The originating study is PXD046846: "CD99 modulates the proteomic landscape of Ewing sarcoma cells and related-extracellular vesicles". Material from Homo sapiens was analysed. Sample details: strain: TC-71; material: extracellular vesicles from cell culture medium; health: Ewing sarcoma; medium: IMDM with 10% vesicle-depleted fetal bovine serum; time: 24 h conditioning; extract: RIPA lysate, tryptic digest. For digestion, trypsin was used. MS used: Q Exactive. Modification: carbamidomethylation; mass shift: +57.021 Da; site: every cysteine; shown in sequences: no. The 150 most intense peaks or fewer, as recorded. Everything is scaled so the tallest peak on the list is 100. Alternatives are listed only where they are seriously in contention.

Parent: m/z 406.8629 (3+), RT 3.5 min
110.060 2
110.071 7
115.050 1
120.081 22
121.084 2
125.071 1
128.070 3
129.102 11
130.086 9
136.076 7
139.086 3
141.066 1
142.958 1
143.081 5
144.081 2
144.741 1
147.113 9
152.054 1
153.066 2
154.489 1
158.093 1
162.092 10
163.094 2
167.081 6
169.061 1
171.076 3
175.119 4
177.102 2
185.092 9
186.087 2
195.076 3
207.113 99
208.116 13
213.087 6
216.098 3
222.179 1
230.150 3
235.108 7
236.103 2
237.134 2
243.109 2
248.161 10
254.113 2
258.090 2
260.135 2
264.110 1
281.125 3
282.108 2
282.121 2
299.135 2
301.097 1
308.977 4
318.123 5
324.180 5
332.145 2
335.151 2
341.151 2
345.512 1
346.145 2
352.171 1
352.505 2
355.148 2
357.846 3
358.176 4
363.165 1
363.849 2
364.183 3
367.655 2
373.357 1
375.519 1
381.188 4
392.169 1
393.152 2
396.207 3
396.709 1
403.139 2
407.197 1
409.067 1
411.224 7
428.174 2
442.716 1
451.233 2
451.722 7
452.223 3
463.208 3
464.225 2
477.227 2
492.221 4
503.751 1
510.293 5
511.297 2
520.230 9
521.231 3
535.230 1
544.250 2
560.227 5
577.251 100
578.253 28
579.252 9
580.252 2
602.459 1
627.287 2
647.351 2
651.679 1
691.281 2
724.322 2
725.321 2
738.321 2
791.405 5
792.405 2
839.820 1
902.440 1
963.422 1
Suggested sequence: (+26.02)-EGSQGSHVYTK [80%]
Observed mass: 1217.567 Da
Ions assigned:
- 110.071: imm. H
- 128.070: a1
- 129.102: y1-H2O
- 130.086: y1-NH3
- 136.076: imm. Y
- 147.113: y1
- 185.092: a2
- 195.076: b2-H2O
- 213.087: b2
- 230.150: y2-H2O
- 248.161: y2
- 264.110: int GSH-H2O
- 282.108: b3-H2O
- 282.121: int GSH
- 324.180: y5++
- 346.145: b7-H2O++
- 355.148: b7++
- 381.188: int GSHV
- 396.207: y7++
- 396.709: y7++ iso1
- 411.224: y3
- 428.174: b4
- 451.233: y8-H2O++
- 451.722: y8-NH3++
- 452.223: y8-NH3++ iso1
- 503.751: y9++
- 510.293: y4
- 511.297: y4 iso1
- 647.351: y5
- 691.281: b7-H2O
- 791.405: y7
- 792.405: y7 iso1
- 902.440: y8-NH3